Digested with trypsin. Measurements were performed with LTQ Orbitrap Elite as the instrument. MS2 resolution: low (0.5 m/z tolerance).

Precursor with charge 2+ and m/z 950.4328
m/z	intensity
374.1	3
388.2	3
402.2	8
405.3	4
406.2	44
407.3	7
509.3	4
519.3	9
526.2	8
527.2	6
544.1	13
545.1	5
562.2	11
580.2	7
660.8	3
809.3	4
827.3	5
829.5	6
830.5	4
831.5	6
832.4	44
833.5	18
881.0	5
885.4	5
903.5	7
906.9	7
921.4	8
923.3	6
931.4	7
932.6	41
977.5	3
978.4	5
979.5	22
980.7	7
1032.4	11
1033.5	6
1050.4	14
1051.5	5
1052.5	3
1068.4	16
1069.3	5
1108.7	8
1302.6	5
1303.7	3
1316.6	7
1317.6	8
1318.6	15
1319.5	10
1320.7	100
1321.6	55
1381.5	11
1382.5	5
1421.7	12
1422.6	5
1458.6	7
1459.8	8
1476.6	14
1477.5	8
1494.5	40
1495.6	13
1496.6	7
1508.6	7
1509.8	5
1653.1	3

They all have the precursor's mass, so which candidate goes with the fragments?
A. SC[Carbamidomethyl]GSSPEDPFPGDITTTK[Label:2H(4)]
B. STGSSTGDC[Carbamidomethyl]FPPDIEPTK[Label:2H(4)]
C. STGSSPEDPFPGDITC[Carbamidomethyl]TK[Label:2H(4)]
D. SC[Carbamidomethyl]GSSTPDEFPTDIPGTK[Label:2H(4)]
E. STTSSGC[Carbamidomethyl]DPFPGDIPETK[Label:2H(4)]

D, that is, SC[Carbamidomethyl]GSSTPDEFPTDIPGTK[Label:2H(4)].

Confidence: 99%
Assigned peaks: b(4)-H2O at 374.1; y(4)-H2O at 388.2; y(4) at 406.2; y(4) iso1 at 407.3; y(5) at 519.3; b(6)-H2O at 562.2; b(6) at 580.2; y(12)²⁺ at 660.8; y(8) at 832.4; y(8) iso1 at 833.5; y(17)²⁺ at 906.9; b(9) at 921.4; y(9) at 979.5; y(9) iso1 at 980.7; b(10)-H2O at 1050.4; b(10)-H2O iso1 at 1051.5; b(10) at 1068.4; b(10) iso1 at 1069.3; y(12)-H2O at 1302.6; y(12) at 1320.7; y(12) iso1 at 1321.6; b(13) at 1381.5; b(13) iso1 at 1382.5; y(13) at 1421.7; y(13) iso1 at 1422.6; b(14)-H2O at 1476.6; b(14)-H2O iso1 at 1477.5; b(14) at 1494.5; b(14) iso1 at 1495.6; y(14) at 1508.6